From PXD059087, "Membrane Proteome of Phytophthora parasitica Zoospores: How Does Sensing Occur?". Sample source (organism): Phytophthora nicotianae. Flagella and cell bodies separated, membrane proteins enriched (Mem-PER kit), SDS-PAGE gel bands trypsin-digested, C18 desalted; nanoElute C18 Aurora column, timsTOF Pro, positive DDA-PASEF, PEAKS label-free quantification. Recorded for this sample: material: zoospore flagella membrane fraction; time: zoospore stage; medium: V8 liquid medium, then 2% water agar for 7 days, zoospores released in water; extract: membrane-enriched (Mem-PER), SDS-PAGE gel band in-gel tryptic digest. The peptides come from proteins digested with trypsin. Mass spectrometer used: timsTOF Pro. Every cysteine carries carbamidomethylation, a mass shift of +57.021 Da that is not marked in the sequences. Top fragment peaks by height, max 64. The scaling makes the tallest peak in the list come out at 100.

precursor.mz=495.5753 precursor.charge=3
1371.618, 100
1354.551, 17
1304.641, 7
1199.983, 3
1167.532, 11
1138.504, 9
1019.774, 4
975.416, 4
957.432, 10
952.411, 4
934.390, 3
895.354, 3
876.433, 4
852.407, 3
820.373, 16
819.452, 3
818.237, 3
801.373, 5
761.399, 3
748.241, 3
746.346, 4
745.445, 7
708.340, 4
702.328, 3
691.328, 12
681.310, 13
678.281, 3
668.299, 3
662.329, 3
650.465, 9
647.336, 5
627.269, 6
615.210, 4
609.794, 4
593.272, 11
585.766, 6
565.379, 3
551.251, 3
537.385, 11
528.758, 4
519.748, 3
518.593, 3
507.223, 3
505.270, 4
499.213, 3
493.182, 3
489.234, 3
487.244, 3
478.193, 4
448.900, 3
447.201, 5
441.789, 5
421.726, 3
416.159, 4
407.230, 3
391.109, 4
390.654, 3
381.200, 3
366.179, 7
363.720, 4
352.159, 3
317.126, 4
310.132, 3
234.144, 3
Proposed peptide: IWEVHQ[Deamidated]GEGVDSK, confident, 99%
Modified residues: deamidation on Q6 | Monoisotopic mass: 1483.6943 Da | Bonds covered: 8 of 12 | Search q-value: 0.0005 | Precursor neutral mass: 1483.704 Da | Order taken from the database: G7-E8, G9-D11, S12-K13
Marked peaks:
y2	234.144
y5	505.270
y7	691.328
y8	820.373
y9	957.432
y10++	528.758
y11++	593.272
y12	1371.618
y5-H2O	487.244
y10-H2O++	519.748
y11-H2O	1167.532
b5-H2O	647.336
int. EVH	366.179